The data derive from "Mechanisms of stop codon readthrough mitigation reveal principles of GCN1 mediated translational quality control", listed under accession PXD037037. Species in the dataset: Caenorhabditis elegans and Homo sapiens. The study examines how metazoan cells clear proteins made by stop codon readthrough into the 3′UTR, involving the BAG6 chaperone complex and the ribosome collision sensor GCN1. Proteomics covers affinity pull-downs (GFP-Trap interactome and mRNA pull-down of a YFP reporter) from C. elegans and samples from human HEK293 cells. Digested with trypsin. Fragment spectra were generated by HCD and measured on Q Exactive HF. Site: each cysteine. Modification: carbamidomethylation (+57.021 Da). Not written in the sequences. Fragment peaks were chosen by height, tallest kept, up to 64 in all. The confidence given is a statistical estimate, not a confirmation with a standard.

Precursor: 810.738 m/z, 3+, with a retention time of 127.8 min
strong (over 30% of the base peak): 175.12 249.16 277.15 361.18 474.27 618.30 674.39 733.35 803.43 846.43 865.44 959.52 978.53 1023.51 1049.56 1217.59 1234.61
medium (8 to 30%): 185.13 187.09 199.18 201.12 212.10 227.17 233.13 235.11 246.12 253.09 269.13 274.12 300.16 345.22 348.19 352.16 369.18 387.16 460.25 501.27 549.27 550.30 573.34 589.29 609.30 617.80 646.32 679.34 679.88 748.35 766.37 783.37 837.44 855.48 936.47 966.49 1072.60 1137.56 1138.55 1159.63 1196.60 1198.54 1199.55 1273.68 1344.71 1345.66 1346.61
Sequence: LADLHESVLAM(ox)PNGYETLVGER
Confidence: very high
Lower-ranked matches: none found
PTMs: oxidation on M11
Calculated mass: 2429.1897 Da
Cleavages seen: 18 of 21
From protein: Iron-sulfur clusters transporter ABCB7, mitochondrial (abtm-1, G4SRS5)
Position in protein: 547-568
Organism: Caenorhabditis elegans
Neutral mass: 2429.192 Da
What each peak is: 1234.61: y11 | 865.44: b8 | 1023.51: y9 | 803.43: y7 | 1049.56: b10 | 978.53: b9 | 674.39: y6 | 175.12: y1 | 1217.59: y11-NH3 | 361.18: y3 | 618.30: y11++ M+1 | 766.37: b7 | 460.25: y4 | 617.80: y11++ | 1196.60: b11 | 212.10: int(PN) | 1137.56: y10 | 679.34: b6 | 966.49: y8 | 269.13: int(PNG) | 550.30: b5 | 300.16: b3 | 573.34: y5 | 185.13: b2 | 837.44: a8 | 609.30: y11-NH3++